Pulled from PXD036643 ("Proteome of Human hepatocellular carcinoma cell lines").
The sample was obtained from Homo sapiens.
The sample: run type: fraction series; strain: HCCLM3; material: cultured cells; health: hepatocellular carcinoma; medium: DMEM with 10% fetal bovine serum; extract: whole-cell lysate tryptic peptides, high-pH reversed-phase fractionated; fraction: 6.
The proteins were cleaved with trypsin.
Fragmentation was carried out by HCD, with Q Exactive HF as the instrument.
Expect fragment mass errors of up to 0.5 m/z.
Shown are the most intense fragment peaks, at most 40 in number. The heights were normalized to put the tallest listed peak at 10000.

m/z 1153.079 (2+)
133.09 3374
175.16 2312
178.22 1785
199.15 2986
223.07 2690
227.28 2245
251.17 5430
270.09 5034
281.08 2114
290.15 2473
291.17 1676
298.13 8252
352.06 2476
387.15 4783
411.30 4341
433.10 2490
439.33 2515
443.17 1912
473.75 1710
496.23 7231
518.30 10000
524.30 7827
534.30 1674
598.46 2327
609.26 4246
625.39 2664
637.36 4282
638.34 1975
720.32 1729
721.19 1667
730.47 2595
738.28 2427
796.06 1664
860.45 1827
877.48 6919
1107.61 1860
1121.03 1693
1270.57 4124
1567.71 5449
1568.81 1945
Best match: LLC[+57.0215]HLTPSIYTEFPDETLR
Estimated probability: 99%
Modified residues: carbamidomethylation on C3
Chemical formula: C104H161N25O32S
Theoretical neutral mass: 2304.1460 Da
Intensity explained: 53%
Bonds covered: 11 of 18
Taxon: Homo sapiens
Matched peaks: 175.16 y1 +R, 518.30 y4 +ETL, 730.47 y6 +PD, 877.48 y7 +F, 1107.61 y9 +TE, 1270.57 y10 +Y, 1567.71 y13 +PSI, 227.28 b2 +LL, 387.15 b3 +C[+57.0215], 524.30 b4 +H, 637.36 b5 +L, 738.28 b6 +T, 860.45 y7-NH3, 720.32 b6-H2O, 199.15 a2, 496.23 a4, 638.34 b5 isotope, 1568.81 y13 isotope